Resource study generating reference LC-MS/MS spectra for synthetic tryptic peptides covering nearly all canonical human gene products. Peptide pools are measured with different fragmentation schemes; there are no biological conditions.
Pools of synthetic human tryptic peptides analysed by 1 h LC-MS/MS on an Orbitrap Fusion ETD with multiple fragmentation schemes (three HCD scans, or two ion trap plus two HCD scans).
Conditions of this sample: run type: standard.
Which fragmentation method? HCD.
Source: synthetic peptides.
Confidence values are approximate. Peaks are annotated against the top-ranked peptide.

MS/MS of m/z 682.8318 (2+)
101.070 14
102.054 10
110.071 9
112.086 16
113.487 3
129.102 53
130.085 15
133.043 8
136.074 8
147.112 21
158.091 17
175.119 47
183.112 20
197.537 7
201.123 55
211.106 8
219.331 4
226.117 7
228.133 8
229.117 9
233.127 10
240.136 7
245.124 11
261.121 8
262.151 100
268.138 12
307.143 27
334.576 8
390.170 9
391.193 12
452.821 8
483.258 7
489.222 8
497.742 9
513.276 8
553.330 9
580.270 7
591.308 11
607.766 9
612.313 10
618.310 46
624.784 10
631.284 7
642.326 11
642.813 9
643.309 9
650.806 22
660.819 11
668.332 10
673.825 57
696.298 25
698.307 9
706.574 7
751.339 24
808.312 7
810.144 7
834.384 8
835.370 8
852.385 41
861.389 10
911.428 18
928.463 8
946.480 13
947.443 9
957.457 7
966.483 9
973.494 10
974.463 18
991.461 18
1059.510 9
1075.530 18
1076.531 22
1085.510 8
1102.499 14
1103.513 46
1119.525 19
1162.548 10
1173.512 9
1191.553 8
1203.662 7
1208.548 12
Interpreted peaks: y1 175.119, y2 262.151, y3 391.193, y5 591.308, y6 751.339, y7 852.385, y10^2+ 618.310, b2 229.117, b4 513.276, b7 861.389, b8 974.463, b9 1103.513, y1-17 158.091, y2-17 245.124, y7-18 834.384, y8-17 991.461, y9-17 1119.525, b2-18 211.106, b9-18 1085.510, b10-17 1173.512, a1 102.054, a2 201.123, a8 946.480, prec-18^2+ 673.825, int VQ 228.133, imm(Q) 101.070, imm(R-17) 112.086, imm(C(cam)) 133.043
Assignment: EVQRTC[Carbamidomethyl]SLESR [very strong, 99%]
Modifications: carbamidomethylation on C6; Chemical formula: C53H93N19O21S; Error: -1.7 ppm; Intensity explained: 52%; Precursor neutral mass: 1363.649 Da; Residues whose order the peaks leave open: Q3-R4